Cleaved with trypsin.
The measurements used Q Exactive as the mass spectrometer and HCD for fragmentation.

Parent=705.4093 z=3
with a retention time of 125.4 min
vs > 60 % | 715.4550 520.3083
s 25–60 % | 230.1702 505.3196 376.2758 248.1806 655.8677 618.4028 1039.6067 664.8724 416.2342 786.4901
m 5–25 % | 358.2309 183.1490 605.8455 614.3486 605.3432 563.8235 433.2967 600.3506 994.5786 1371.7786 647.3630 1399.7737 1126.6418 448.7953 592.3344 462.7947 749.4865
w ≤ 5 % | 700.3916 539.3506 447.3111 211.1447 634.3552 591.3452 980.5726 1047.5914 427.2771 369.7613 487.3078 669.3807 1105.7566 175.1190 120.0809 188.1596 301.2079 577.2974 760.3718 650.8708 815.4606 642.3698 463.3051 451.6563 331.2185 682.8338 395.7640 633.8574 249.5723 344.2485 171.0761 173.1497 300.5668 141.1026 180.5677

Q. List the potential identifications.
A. {"[TMT6plex]-RLGPISADSTTAPLEK[TMT6plex]": "99%"}

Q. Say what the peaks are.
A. 183.15 (int PI-CO); 211.14 (int PI); 230.17 (tag ion); 358.23 (y4^2); 376.28 (y1); 427.28 (b6^2); 462.79 (b7^2); 487.31 (y2-H2O); 505.32 (y2); 520.31 (b8^2); 539.35 (b3-NH3); 563.82 (b9^2); 605.34 (b10-H2O^2); 605.85 (b10-H2O^2 isotope); 614.35 (b10^2); 618.40 (y3); 655.87 (b11-H2O^2); 664.87 (b11^2); 700.39 (b12^2); 715.46 (y4); 749.49 (b5-NH3); 786.49 (y5); 1039.61 (b8); 1126.64 (b9); 1371.78 (a12); 1399.77 (b12)

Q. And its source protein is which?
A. Tenascin-X (TNXB, P22105), residues 3431 to 3446.